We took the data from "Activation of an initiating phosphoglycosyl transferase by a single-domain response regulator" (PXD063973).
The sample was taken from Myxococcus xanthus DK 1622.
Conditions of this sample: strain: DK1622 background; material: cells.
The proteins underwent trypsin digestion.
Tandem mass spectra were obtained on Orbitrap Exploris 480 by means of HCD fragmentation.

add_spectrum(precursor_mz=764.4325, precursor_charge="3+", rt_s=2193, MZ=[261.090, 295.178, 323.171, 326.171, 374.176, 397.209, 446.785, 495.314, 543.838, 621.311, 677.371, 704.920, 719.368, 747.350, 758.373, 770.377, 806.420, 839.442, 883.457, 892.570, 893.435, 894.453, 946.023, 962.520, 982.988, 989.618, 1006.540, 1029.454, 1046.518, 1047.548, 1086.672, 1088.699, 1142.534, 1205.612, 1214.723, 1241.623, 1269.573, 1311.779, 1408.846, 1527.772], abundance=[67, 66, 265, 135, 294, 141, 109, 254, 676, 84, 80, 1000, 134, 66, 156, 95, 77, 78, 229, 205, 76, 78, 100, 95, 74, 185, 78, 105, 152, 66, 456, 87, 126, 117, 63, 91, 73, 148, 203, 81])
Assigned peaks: {"704.920": "y14++", "543.838": "y10++", "1086.672": "y10", "374.176": "b3", "323.171": "int APPG", "495.314": "y9++", "883.457": "b8", "892.570": "y8", "1408.846": "y14", "989.618": "y9", "1311.779": "y13", "397.209": "int PDLA", "326.171": "int LPD", "1205.612": "b12", "446.785": "y8++", "962.520": "b9-H2O", "261.090": "int ME", "1214.723": "y12"}
Match: LMELPDLAPPGAPPPLLLTHAK
Assignment confidence: good, 90%
Elemental formula: C107H175N25O28S
Theoretical neutral mass: 2290.2759 Da
Matched intensity: 70%
Backbone bonds with an ion: 7 of 21
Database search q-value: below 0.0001
From protein: Phenolphthiocerol/phthiocerol polyketide synthase subunit E (MXAN_4001, Q1D592)
Location: 1559-1580